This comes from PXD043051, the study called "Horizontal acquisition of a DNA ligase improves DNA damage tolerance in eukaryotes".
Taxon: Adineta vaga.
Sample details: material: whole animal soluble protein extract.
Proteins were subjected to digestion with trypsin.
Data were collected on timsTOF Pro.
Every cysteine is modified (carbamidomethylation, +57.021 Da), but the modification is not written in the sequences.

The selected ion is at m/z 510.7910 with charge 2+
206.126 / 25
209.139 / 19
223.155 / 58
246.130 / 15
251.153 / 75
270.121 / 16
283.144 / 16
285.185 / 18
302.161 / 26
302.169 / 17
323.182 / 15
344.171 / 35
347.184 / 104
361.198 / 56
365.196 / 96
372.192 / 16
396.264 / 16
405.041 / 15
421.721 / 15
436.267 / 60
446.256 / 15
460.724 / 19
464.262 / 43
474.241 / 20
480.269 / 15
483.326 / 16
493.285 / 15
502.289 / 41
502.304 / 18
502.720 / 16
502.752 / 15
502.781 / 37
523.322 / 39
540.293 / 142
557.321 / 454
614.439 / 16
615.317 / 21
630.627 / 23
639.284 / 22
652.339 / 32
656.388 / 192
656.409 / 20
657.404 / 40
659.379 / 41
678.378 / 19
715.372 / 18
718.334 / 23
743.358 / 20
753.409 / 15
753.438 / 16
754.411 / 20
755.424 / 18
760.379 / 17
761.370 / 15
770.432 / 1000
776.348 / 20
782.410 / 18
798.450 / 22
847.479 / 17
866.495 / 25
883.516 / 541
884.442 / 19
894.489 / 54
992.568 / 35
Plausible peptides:
1) HLNVPVWR 99%
PTMs: none
Elemental formula: C48H73N15O10
Error: +0.9 ppm
Intensity explained: 74%
Backbone bonds with an ion: 5 of 7
Neutral mass: 1019.567 Da
Ions assigned:
223.155,a2
251.153,b2
344.171,y2-NH3
347.184,b3-H2O
361.198,y2
365.196,b3
436.267,a4
446.256,b4-H2O
464.262,b4
540.293,y4-NH3
557.321,y4
656.388,y5
753.409,y6-NH3
770.432,y6
866.495,y7-NH3
883.516,y7